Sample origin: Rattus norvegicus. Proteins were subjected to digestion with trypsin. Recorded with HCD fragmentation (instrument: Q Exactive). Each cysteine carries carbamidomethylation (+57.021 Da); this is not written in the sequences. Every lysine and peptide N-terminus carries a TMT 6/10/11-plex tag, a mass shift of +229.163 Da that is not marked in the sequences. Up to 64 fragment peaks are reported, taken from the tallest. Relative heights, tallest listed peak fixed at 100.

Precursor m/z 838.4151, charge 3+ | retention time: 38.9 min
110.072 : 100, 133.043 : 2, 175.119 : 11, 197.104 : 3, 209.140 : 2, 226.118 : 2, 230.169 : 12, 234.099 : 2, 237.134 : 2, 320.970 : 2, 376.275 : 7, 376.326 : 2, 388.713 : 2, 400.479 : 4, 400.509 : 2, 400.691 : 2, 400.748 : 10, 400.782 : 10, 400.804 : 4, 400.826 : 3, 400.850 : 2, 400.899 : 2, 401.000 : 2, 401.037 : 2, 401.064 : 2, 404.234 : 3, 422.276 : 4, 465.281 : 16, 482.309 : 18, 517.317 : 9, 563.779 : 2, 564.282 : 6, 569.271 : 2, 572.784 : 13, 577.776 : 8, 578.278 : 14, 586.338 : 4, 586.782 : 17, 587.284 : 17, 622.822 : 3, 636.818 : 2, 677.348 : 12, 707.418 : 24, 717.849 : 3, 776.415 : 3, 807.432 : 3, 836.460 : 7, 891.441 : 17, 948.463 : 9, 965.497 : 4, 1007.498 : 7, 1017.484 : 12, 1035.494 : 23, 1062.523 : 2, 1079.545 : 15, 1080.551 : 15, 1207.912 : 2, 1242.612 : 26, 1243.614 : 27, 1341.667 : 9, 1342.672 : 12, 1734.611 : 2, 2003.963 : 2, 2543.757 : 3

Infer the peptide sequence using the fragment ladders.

The precursor, m/z 838.4151 with charge state 3+, has neutral mass 2512.223 Da.

We read the y series from the C-terminus, starting from water plus a proton (19.018):
y1 175.119: +156.101 = R
y ion 482.309: +307.190 = an unassigned stretch
y ion 707.418: +225.109 = perhaps P + Q (order unknown)
y ion 836.460: +129.042 = E
y ion 965.497: +129.037 = E
y ion 1079.545: +114.048 = N
y ion 1242.612: +163.067 = Y
y ion 1341.667: +99.055 = V
Gap between the last y ion and the whole peptide (MH+): 1171.56 = an unassigned stretch

Reading from the N-terminal end, the b series starts at a proton (1.007):
b2 404.234: +403.227 = a mass that would fit S + S, after taking off the terminal +229.16
b3 517.317: +113.083 = L/I
b4 677.348: +160.031 = C(+57.02)
b5 776.415: +99.067 = V
b6 891.441: +115.026 = a mass that would fit D
b7 948.463: +57.022 = G
b8 1035.494: +87.031 = S

Joining the ladders at b 1035.494 and y 1341.667: 137.08 = H

So far the sequence reads <403.227>LCV<115.026>GSHVYNEE<225.109><307.190>R, with masses in place of the unread parts. L stands for leucine or isoleucine, which have the same mass.

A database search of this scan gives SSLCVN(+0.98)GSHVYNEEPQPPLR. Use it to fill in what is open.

Gap 403.227 -> (+229.16)-SS (403.227)
Gap 115.026 -> N(+0.98) (115.027)
Gap 225.109 -> PQ (225.111)
Gap 307.190 -> PPL (307.190)
Calculated mass 2512.222 Da; observed 2512.223 Da.

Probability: 99%
Fragment annotation: 175.12 -> y1, 482.31 -> y4, 707.42 -> y6, 836.46 -> y7, 965.50 -> y8, 1079.55 -> y9, 1242.61 -> y10, 1341.67 -> y11, 404.23 -> b2, 517.32 -> b3, 677.35 -> b4, 776.42 -> b5, 891.44 -> b6, 948.46 -> b7, 1035.49 -> b8, 586.78 -> b9++, 717.85 -> b11++, 465.28 -> y4-NH3, 1062.52 -> y9-NH3, 1017.48 -> b8-H2O, 577.78 -> b9-H2O++, 1007.50 -> a8, 209.14 -> int HV-CO, 226.12 -> int PQ, 237.13 -> int HV, 110.07 -> Imm-H, 133.04 -> Imm-C(cam), 230.17 -> tag ion, 587.28 -> b9++ isotope, 1080.55 -> y9 isotope, 1243.61 -> y10 isotope, 1342.67 -> y11 isotope